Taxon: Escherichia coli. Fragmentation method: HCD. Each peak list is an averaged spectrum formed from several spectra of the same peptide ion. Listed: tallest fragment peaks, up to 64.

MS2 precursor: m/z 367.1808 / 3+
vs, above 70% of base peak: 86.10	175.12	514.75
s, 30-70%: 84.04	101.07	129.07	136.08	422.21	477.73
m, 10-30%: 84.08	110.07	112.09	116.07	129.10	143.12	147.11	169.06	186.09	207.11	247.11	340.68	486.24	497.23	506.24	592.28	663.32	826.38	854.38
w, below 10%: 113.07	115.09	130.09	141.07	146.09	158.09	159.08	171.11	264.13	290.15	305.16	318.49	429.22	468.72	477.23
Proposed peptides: {"AGQYAYRDR": "99%"}
Mods: none | Formula: C47H70N16O15 | Calculated monoisotopic mass: 1098.5207 Da | Backbone bonds with an ion: 7 of 8 | Taxon: Escherichia coli
Marked peaks:
514.75,y8²⁺
175.12,y1
101.07,a2
129.07,b2
422.21,y6²⁺
136.08,Imm-Y
84.04,Imm-Q-NH3
477.73,y7-NH3²⁺
186.09,GQ internal
486.24,y7²⁺
340.68,y5²⁺
592.28,y4-NH3
506.24,y8-NH3²⁺
663.32,y5-NH3
112.09,Imm-R-NH3
826.38,y6-NH3
305.16,y4²⁺
158.09,y1-NH3
290.15,y2
477.23,y7-H2O²⁺
429.22,y3-NH3